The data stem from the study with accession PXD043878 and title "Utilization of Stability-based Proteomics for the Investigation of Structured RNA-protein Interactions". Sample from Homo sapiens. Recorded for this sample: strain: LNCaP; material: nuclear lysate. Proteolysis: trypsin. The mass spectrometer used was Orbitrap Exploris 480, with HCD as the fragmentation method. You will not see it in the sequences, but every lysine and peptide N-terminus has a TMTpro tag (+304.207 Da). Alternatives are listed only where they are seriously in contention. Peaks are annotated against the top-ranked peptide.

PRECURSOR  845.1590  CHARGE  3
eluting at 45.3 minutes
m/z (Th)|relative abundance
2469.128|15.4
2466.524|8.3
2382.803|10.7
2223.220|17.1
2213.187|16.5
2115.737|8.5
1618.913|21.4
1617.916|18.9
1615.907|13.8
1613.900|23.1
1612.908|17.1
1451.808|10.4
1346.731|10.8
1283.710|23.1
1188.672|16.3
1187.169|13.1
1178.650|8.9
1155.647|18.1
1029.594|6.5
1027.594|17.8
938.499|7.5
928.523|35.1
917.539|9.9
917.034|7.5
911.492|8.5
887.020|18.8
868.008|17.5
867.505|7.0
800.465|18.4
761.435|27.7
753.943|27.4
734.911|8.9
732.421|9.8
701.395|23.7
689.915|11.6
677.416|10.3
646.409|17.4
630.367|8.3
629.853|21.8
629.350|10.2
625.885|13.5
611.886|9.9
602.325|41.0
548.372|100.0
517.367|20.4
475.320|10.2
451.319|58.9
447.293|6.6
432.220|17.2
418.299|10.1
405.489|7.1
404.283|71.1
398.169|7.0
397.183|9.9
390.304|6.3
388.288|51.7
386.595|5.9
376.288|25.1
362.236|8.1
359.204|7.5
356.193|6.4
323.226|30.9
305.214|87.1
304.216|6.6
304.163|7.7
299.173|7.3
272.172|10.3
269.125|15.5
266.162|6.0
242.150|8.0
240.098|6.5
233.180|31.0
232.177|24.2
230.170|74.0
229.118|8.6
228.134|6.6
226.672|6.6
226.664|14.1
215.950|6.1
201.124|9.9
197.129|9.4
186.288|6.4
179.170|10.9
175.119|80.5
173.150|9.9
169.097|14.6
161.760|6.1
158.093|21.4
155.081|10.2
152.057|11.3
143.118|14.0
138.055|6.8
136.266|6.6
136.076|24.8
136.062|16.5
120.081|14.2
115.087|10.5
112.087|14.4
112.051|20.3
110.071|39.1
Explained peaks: 175.119 [y1 +R], 304.163 [y2 +E], 432.220 [y3 +Q], 602.325 [y5 +GL], 701.395 [y6 +V], 800.465 [y7 +V], 928.523 [y8 +Q], 1027.594 [y9 +V], 1155.647 [y10 +Q], 1283.710 [y11 +Q], 887.020 [y13^2+ +GK], 404.283 [b1 +V], 517.367 [b2 +L], 646.409 [b3 +E], 761.435 [b4 +D], 625.885 [b6^2+ +GK], 689.915 [b7^2+ +Q], 753.943 [b8^2+ +Q], 867.505 [b10^2+ +VQ], 917.034 [b11^2+ +V], 158.093 [y1-NH3], 911.492 [y8-NH3], 376.288 [a1], 299.173 [GLQ internal], 356.193 [QQV internal], 112.087 [imm R-NH3], 305.214 [whole tag], 917.539 [b11^2+ 13C]
Match: VLEDGKQQVQVVGLQER
Assignment confidence: high, 99%
Modified residues: only the fixed ones; Formula: C98[13C]14H191N27[15N]4O34; Monoisotopic mass: 2532.4521 Da; Intensity explained: 38%; Bonds covered: 14 of 16; Protein match: Kinesin-like protein KIF2A (KIF2A, O00139); Location: 386-402; Observed mass: 2532.455 Da; Order not shown by the fragments: G5-K6, G13-L14